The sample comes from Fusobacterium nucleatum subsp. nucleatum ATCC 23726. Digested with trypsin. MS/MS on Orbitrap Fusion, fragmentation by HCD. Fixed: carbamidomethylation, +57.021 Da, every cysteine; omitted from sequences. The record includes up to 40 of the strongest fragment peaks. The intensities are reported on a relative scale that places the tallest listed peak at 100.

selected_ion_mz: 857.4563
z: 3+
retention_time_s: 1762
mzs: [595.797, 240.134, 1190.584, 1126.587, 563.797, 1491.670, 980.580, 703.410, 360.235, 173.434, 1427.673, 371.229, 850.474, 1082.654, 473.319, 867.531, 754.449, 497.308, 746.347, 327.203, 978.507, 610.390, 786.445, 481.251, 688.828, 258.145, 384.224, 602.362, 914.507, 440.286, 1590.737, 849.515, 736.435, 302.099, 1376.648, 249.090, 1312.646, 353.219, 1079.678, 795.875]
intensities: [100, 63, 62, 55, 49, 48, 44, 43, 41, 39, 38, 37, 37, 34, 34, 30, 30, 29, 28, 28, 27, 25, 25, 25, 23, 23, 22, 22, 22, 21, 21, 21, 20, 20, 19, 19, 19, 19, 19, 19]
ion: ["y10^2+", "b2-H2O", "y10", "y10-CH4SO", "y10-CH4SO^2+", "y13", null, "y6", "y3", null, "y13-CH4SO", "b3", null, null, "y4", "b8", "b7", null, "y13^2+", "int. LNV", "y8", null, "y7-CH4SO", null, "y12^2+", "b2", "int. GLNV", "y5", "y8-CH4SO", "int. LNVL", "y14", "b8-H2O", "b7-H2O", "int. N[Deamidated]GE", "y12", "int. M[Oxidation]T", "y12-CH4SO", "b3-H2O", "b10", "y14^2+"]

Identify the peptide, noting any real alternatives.
EKLGLNVLLVN[Deamidated]GEPDQM[Oxidation]TEIGRK
Confidence: 98%

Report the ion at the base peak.
The signal at m/z 595.797 corresponds to y10^2+, namely the last 10 residues (PDQMTEIGRK), charge 2+.

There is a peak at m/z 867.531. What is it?
m/z 867.531 is labelled b8, which refers to the first 8 residues (EKLGLNVL), charge 1+.